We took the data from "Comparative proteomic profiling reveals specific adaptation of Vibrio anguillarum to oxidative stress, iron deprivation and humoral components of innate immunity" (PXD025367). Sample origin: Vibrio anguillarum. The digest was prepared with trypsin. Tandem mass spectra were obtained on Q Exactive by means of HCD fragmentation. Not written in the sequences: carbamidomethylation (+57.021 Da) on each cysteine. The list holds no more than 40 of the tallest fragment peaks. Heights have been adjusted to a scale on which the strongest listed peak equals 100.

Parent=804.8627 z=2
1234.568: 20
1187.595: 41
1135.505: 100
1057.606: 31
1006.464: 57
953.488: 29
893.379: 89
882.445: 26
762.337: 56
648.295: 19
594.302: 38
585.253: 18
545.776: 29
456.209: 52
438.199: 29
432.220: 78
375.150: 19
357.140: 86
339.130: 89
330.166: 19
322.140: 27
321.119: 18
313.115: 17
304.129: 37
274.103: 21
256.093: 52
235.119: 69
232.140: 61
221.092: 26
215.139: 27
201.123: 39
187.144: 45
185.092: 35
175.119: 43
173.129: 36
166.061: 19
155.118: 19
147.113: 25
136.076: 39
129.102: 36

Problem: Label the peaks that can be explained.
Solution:
| m/z | ion |
|---|---|
| 173.13 | internal TV-CO |
| 175.12 | y1 |
| 201.12 | internal TV |
| 232.14 | y2 |
| 256.09 | b3-H2O |
| 274.10 | b3 |
| 330.17 | internal TVE |
| 357.14 | b4-H2O |
| 375.15 | b4 |
| 432.22 | y4 |
| 456.21 | b5-H2O |
| 585.25 | b6-H2O |
| 648.30 | y6 |
| 762.34 | y7 |
| 893.38 | y8 |
| 1006.46 | y9 |
| 1135.51 | y10 |
| 1234.57 | y11 |

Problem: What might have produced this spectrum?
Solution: {"N(+0.98)GTTVEIMNTDAEGR": "99%"}

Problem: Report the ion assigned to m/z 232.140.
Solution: m/z 232.140 is assigned as y2, that is, the last 2 residues (GR), charge 1+.

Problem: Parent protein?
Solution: Aminopeptidase PepB (pepB, A0ABR9Z6D6), residues 268 to 282.